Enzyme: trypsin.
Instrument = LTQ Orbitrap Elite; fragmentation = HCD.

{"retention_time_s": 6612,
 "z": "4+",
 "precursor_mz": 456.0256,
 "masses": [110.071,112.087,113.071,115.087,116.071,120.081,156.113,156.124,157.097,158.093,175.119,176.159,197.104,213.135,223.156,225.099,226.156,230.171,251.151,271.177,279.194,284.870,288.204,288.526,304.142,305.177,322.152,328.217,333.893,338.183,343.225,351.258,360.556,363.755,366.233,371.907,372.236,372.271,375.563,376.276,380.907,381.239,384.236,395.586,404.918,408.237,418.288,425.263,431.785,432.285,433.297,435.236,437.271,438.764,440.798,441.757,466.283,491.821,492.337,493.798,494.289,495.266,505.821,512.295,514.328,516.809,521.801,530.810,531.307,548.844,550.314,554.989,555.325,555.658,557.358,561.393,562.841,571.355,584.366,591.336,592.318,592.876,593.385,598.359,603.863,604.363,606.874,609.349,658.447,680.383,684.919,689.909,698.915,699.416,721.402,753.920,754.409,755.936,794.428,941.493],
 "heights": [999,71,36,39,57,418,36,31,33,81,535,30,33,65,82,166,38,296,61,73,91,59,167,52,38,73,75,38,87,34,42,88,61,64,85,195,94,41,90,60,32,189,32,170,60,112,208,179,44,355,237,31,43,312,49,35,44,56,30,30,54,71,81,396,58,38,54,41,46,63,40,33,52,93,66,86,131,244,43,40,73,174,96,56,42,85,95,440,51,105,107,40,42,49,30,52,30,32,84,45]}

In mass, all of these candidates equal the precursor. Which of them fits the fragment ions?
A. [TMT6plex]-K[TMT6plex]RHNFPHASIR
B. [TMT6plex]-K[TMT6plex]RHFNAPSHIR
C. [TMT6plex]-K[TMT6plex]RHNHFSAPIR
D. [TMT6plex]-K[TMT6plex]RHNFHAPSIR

The answer is B, [TMT6plex]-K[TMT6plex]RHFNAPSHIR. The b and y ions that match come to 8 for A, 21 for B, 5 for C and 8 for D.

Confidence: 0.99
Peak assignments: 110.07 imm(H), 112.09 imm(R-17), 120.08 imm(F), 158.09 y1-17, 175.12 y1, 197.10 internal SH-28, 213.14 y3^2+, 223.16 internal HI-28, 225.10 internal SH, 230.17 intact tag, 251.15 internal HI, 271.18 y2-17, 288.20 y2, 304.14 internal PSH-18, 305.18 y5^2+, 322.15 internal PSH, 338.18 internal SHI, 343.23 b4^3+, 363.76 b2-17^2+, 372.27 b2^2+, 381.24 b5^3+, 404.92 b6^3+, 408.24 y3-17, 425.26 y3, 432.29 b3-17^2+, 435.24 internal PSHI, 437.27 b7^3+, 440.80 b3^2+, 466.28 b8^3+, 494.29 y4-18, 495.27 y4-17, 505.82 b4-17^2+, 512.30 y4, 514.33 b4^2+, 562.84 b5-17^2+, 571.36 b5^2+, 591.34 y5-18, 592.32 y5-17, 598.36 b6-17^2+, 606.87 b6^2+, 609.35 y5, 680.38 y6, 689.91 b8-18^2+, 698.92 b8^2+, 699.42 b8^2+ M+1, 794.43 y7, 941.49 y8